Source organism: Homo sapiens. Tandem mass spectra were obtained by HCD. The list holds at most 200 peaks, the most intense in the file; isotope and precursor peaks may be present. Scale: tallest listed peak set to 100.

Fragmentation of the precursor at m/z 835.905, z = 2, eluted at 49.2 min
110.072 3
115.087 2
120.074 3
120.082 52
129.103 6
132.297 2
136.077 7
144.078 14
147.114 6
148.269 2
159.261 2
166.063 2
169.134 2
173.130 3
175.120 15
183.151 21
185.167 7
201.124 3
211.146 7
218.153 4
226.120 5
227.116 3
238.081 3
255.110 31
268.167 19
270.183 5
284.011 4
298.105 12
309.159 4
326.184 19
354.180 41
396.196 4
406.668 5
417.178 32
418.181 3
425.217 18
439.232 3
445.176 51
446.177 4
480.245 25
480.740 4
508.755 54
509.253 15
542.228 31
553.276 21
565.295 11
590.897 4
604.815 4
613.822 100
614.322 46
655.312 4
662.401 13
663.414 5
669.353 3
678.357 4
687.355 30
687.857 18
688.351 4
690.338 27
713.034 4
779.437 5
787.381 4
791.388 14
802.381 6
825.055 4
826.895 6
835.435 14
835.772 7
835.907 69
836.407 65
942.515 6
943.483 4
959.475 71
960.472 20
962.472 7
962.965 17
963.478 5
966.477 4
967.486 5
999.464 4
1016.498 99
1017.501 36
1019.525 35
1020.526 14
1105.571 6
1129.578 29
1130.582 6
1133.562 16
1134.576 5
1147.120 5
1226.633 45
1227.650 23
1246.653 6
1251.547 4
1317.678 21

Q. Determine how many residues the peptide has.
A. It contains 16 residues.

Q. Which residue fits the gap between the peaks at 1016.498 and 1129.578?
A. Measured gap 113.080 versus residue mass 113.084: a match to leucine or isoleucine (L/I).

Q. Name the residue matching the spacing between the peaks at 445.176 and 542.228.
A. Delta = 97.052; match: proline (P) (residue mass 97.053).

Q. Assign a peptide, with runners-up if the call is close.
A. (pyro)-QADFPLGPATHGGTYR (very high)

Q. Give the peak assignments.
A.
mz,ion
613.822,y12(2+)
1016.498,y10
959.475,y9
835.907,precursor(2+)
836.407,precursor(2+) iso1
508.755,y10(2+)
120.082,imm. F
445.176,b4
614.322,y12(2+) iso1
1226.633,y12
1017.501,y10 iso1
417.178,a4
542.228,b5
687.355,y13(2+)
1129.578,y11
690.338,y6
480.245,y9(2+)
183.151,int. PL-CO
553.276,y5
960.472,y9 iso1
268.167,int. PLG
687.857,y13(2+) iso1
509.253,y10(2+) iso1
175.120,y1
791.388,y7
298.105,b3
565.295,y11(2+)
211.146,int. PL
136.077,imm. Y
1130.582,y11 iso1
826.895,precursor-H2O(2+)
226.120,int. GPA
655.312,b6
678.357,y13-H2O(2+)
999.464,y10-NH3
446.177,b4 iso1
604.815,y12-H2O(2+)
110.072,imm. H
418.181,a4 iso1
439.232,y3

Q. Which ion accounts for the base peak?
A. What appears at m/z 613.822 is y12(2+), namely the last 12 residues (PLGPATHGGTYR), charge 2+.

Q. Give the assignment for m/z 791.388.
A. m/z 791.388 is due to y7, that is, the last 7 residues (THGGTYR), charge 1+.

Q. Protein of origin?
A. Killer cell immunoglobulin-like receptor 3DS1 (KIR3DS1, Q14943), residues 277 to 292; the same sequence is also encoded elsewhere (other genes: 7).

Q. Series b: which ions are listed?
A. b3, b4, b5 and b6.